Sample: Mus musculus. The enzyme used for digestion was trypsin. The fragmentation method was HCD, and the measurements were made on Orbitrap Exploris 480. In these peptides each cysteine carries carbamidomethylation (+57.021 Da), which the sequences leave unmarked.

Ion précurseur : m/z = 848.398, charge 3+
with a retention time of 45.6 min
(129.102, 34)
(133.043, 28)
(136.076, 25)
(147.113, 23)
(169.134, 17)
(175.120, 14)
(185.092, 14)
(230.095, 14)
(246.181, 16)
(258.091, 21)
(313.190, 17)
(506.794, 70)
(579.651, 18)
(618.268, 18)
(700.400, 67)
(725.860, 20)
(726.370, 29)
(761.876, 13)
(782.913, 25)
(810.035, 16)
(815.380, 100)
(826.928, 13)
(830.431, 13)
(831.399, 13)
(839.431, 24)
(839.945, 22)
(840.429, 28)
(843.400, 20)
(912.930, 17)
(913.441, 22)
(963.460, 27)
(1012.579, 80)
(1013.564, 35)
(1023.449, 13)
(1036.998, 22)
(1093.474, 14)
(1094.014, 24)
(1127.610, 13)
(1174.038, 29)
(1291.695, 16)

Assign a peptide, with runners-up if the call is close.
VPCNFTMTAACYDPSKPQTQVK - near certain

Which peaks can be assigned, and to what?
m/z 815.380: y21+++
m/z 1012.579: y9
m/z 506.794: y9++
m/z 700.400: y6
m/z 129.102: y1-H2O
m/z 1174.038: y20++
m/z 133.043: C(cam) immonium
m/z 963.460: y17++
m/z 136.076: Y immonium
m/z 1094.014: y19++
m/z 147.113: y1
m/z 1036.998: y18++
m/z 258.091: internal-PC
m/z 725.860: y12++
m/z 618.268: b5
m/z 169.134: a2
m/z 912.930: y16++
m/z 246.181: y2
m/z 1093.474: b10
m/z 185.092: internal-PS
m/z 230.095: internal-PC-CO
m/z 1127.610: y10